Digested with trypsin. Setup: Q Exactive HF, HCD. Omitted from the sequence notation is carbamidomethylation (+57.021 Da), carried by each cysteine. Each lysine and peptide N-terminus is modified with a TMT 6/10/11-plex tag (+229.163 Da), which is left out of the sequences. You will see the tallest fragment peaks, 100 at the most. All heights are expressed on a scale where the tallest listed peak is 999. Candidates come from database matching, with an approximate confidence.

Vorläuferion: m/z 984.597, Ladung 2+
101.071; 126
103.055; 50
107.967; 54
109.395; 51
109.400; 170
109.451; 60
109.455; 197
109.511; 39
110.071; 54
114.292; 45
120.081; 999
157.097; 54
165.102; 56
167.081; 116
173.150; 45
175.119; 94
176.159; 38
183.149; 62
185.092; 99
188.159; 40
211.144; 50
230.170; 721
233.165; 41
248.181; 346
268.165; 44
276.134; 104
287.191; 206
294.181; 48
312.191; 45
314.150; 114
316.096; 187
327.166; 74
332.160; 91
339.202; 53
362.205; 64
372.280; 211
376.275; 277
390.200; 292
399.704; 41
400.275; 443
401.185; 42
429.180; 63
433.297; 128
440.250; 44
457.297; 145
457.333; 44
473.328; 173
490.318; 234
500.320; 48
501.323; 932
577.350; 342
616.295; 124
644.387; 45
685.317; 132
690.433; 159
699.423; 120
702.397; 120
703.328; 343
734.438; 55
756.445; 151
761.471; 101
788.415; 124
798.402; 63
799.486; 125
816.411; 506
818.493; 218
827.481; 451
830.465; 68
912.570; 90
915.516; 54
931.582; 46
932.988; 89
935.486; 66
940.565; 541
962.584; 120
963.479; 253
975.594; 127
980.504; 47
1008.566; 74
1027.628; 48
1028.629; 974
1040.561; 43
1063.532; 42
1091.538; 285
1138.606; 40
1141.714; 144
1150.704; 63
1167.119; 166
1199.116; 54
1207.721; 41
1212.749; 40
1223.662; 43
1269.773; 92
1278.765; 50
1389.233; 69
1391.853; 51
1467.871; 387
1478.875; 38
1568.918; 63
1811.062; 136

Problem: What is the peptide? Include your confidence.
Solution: GLTPTGALPLGALSGGK, 0.99

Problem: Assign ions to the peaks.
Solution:
  183.15 int LP-CO
  211.14 int LP
  230.17 whole tag
  268.17 int PLG
  287.19 b1
  294.18 int LTP-H2O
  312.19 int LTP
  327.17 int PTGA
  339.20 int GALP
  372.28 a2
  376.28 y1
  400.28 b2
  433.30 y2
  440.25 int PTGAL
  473.33 a3
  490.32 y3
  501.32 b3
  577.35 y4
  690.43 y5
  699.42 b5
  734.44 y14^2
  756.45 b6
  761.47 y6
  799.49 a7
  818.49 y7
  827.48 b7
  912.57 a8
  931.58 y8
  940.57 b8
  975.59 prec-H2O^2
  1028.63 y9
  1141.71 y10
  1150.70 b10
  1207.72 b11
  1212.75 y11
  1269.77 y12
  1278.77 b12
  1391.85 b13
  1467.87 y14
  1478.88 b14
  1568.92 y15